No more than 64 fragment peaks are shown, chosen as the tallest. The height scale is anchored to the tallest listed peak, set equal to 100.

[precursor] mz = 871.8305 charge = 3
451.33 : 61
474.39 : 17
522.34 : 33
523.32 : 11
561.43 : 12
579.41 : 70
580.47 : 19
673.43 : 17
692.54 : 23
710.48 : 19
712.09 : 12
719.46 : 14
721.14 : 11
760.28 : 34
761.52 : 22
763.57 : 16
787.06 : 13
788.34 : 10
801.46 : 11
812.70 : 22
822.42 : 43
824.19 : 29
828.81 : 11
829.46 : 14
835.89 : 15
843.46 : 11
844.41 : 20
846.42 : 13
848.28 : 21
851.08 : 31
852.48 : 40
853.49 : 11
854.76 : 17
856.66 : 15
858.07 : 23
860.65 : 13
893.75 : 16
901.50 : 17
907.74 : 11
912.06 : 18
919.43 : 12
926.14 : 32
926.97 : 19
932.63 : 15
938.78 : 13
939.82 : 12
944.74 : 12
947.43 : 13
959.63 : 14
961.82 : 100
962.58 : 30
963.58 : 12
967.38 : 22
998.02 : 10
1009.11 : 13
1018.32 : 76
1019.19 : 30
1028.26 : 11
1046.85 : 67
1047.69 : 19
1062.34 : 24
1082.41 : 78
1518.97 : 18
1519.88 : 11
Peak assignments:
- 451.33: y(1)
- 522.34: y(2)
- 523.32: y(2) isotope
- 579.41: y(3)
- 580.47: y(3) isotope
- 692.54: y(4)
- 710.48: b(11)++
- 719.46: b(3)
- 760.28: b(12)++
- 763.57: y(5)
- 788.34: b(13)++
- 824.19: b(14)++
- 843.46: b(15)-H2O++
- 852.48: b(15)++
- 926.14: b(16)++
- 961.82: b(17)++
- 1009.11: b(18)-H2O++
- 1018.32: b(18)++
- 1046.85: b(19)++
- 1062.34: y(20)++
- 1082.41: b(20)++
- 1518.97: b(12)
- 1519.88: b(12) isotope
Best match: [TMTpro]-WLDPGAFGTLGVGAGFALGAK[TMTpro] - 0.99
Elemental formula: C111[13C]14H191N25[15N]4O31
Calculated mass: 2612.4612 Da
Error: +3.2 ppm
Intensity explained: 54%
Bond coverage: 12 of 20
Taxon: Homo sapiens
Residues whose order the peaks leave open: L2-D3, P4-G11

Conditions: Derived from Homo sapiens. The sample: strain: HEK293A; material: cells; extract: streptavidin pulldown of biotinylated proteins; multiplexed conditions: Galphaq(Q209L)-TurboID, Galphaq(wild type)-TurboID, TurboID-CaaX control. The digestion used trypsin. Fragmentation by CID; spectra measured on Orbitrap Fusion. Fragment m/z values are accurate only to about 0.5.